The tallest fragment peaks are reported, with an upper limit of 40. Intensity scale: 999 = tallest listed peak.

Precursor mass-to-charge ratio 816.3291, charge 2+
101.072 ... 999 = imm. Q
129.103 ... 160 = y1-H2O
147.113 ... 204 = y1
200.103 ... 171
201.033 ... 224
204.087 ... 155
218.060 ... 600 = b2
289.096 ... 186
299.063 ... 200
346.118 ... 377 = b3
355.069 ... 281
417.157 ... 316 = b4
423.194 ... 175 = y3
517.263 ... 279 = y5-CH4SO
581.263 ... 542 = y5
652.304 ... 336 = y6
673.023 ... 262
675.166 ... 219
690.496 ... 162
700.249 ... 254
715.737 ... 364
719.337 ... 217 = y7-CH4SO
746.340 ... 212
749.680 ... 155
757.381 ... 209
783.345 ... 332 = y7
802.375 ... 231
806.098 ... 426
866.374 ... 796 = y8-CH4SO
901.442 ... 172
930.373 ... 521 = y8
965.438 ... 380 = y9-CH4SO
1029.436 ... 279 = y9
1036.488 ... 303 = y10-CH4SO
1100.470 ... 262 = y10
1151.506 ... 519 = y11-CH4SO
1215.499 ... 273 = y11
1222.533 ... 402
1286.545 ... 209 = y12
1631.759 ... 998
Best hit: GC(cam)QADAVM(ox)MAGTM(ox)EK (fairly high, 95%)
Chemical formula: C62H106N18O25S4; Precursor error: -1.4 ppm; Backbone bonds with an ion: 11 of 14; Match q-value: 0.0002; From protein: Metacaspase (Tb11.02.0730, Q386I9); Residues: 101-115; Precursor neutral mass: 1630.644 Da; Order not shown by the fragments: G1-C2, G11-T12, M13-E14

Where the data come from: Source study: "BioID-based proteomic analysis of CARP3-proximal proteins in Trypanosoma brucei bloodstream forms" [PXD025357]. The sample comes from Trypanosoma brucei. Recorded for this sample: material: cells; time: bloodstream form. The protease used was trypsin. These spectra were measured on Q Exactive. Fragment peaks have been charge-reduced to 1+ wherever their charge could be determined.